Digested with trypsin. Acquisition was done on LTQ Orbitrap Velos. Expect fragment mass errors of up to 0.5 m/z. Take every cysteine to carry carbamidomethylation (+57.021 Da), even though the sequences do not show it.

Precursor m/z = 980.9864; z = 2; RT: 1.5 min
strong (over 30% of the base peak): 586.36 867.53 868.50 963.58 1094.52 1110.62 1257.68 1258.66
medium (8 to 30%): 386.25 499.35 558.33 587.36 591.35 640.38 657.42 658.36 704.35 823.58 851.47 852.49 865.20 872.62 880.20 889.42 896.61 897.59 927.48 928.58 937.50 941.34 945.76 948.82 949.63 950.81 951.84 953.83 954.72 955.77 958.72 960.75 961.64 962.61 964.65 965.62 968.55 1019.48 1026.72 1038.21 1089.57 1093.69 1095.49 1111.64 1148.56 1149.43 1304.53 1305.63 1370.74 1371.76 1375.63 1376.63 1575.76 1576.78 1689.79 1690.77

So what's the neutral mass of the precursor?
Neutral mass = 2 × (m/z − 1.00728) = 1959.958 Da.

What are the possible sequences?
SDIQM[Oxidation]IFQDPLASLNPR
ID confidence: 99%

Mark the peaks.
386.25: y3
499.35: y4
586.36: y5
587.36: y5 isotope
591.35: b5
640.38: y6-17
657.42: y6
658.36: y6 isotope
704.35: b6
823.58: y14^2+
851.47: b7
852.49: b7 isotope
867.53: y8
868.50: y8 isotope
880.20: y15^2+
937.50: y16^2+
1094.52: b9
1095.49: b9 isotope
1110.62: y10
1111.64: y10 isotope
1257.68: y11
1258.66: y11 isotope
1304.53: b11
1305.63: b11 isotope
1370.74: y12
1371.76: y12 isotope
1375.63: b12
1376.63: b12 isotope
1575.76: b14
1576.78: b14 isotope
1689.79: b15
1690.77: b15 isotope

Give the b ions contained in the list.
b5, b6, b7, b9, b11, b12, b14 and b15.

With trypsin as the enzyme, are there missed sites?
No site was missed.

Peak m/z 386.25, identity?
m/z 386.25, ion y3, the last 3 residues (NPR), charge 1+.

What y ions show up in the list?
y3, y4, y5, y6, y8, y10, y11, y12, y14, y15 and y16.